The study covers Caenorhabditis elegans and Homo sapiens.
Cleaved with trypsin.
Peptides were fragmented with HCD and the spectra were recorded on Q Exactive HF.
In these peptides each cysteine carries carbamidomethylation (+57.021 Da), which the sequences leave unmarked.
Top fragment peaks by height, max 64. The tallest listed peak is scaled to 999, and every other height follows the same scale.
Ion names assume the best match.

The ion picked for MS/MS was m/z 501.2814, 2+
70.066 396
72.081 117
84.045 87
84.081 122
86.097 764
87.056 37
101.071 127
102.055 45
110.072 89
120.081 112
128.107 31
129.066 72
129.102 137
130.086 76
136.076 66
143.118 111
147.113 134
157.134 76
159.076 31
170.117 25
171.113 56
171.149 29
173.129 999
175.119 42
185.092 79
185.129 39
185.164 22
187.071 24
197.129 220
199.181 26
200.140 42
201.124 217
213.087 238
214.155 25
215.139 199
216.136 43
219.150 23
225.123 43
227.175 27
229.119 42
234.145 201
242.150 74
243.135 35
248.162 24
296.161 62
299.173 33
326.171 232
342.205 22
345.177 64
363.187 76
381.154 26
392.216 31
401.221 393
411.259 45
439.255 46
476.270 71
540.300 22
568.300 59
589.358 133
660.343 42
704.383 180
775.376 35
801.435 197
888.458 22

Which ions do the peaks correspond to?
173.13 is a(2), 86.10 is immonium L/I, 70.07 is immonium P, 401.22 is y(7) 2+, 213.09 is int. PD, 326.17 is int. LPD, 201.12 is b(2), 234.15 is y(2), 215.14 is int. LE-CO, 801.44 is y(7), 704.38 is y(6), 129.10 is y(1)-H2O, 147.11 is y(1), 589.36 is y(5), 84.08 is immonium K-NH3, 84.05 is immonium E-H2O, 185.09 is int. PD-CO, 130.09 is y(1)-NH3, 363.19 is y(3), 476.27 is y(4), 345.18 is y(3)-H2O, 568.30 is int. PDLLE, 439.26 is int. LPDL, 102.06 is immonium E, 216.14 is y(2)-H2O, 225.12 is int. LE-H2O, 229.12 is int. DL, 243.14 is int. LE, 392.22 is y(7)-H2O 2+, 227.18 is int. LL, 199.18 is int. LL-CO, 342.21 is int. DLL

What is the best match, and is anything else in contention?
1) SLPDLLESK (99%)

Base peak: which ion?
The peak at m/z 173.129 comes from a(2), that is, the first 2 residues (SL), charge 1+, minus CO.

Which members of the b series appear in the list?
b2.

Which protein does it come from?
Sec1 family domain-containing protein 1 (sly-1, Q20364, Caenorhabditis elegans), residues 376 to 384.

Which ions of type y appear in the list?
y1, y2, y3, y4, y5, y6 and y7.